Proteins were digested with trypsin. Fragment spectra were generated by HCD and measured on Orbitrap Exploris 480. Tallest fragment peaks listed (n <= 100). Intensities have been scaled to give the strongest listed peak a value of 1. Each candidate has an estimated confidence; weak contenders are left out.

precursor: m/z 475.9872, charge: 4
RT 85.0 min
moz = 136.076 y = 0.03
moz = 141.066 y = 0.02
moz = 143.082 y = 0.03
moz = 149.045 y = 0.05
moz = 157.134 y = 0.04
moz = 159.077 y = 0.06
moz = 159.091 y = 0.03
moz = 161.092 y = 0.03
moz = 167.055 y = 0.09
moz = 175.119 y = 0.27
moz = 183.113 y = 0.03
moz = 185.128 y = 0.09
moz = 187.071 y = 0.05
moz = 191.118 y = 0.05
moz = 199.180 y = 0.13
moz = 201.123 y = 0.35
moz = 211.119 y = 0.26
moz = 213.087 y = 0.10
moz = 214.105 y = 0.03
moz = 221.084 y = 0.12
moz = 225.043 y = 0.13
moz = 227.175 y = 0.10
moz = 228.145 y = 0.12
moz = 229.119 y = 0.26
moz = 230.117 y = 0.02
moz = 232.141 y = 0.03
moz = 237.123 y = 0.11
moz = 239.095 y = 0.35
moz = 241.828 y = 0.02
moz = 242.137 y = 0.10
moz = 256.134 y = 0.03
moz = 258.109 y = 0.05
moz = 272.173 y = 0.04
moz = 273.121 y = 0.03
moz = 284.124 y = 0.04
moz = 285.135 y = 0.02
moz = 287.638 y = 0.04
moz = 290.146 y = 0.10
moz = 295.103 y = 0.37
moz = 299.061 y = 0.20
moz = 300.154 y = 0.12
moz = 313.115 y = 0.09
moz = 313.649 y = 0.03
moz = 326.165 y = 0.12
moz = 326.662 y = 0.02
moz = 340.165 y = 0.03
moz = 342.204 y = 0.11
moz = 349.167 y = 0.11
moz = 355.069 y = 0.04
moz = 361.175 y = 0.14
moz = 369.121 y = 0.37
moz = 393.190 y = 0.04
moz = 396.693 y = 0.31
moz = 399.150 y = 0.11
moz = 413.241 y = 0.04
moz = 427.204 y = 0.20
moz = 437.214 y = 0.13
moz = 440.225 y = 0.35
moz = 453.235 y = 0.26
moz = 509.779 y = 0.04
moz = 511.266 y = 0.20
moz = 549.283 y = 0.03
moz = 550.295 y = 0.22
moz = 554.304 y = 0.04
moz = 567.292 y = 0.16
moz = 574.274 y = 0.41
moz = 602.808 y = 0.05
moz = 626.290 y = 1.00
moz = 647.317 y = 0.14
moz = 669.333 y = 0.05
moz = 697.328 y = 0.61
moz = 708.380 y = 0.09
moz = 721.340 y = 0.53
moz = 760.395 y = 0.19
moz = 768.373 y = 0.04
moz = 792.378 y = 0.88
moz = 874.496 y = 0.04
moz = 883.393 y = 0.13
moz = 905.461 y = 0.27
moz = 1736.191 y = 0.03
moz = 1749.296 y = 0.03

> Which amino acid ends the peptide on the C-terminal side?
R (arginine).

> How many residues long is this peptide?
17 residues long.

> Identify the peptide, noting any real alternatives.
* ARPDADAADLLAFFHDR	very strong, 99%

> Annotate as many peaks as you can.
b6	626.29
y6	792.38
b7	697.33
y5	721.34
y4	574.27
internal DL-CO	201.12
b4	440.23
y6++	396.69
y7	905.46
y1	175.12
y7++	453.24
b2-NH3	211.12
internal DL	229.12
b5	511.27
y3	427.20
y9++	567.29
y5++	361.18
internal LL-CO	199.18
b9	883.39
b2	228.15
internal ADL	300.15
b7++	349.17
internal DLL	342.20
internal PDAD	399.15
internal PD	213.09
y2	290.15
internal LL	227.18
internal LA	185.13
internal DA-CO	159.08
internal ADA	258.11
y10++	602.81
internal DA	187.07
a7	669.33
internal ADLL	413.24
internal LA-CO	157.13
y8++	509.78
y4++	287.64
internal PDA	284.12
b6++	313.65
y2-NH3	273.12
b5++	256.13
b7-H2O++	340.17
internal AA	143.08
y3++	214.11
internal FH	285.14

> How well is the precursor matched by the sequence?
From the calculated m/z, 475.9880, an error of -1.6 ppm follows.

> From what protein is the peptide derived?
Glycine--tRNA ligase beta subunit (glyS, A1AZF8), residues 505 to 521.

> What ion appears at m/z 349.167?
The annotation at m/z 349.167 is b7++, which stands for the first 7 residues (ARPDADA), charge 2+.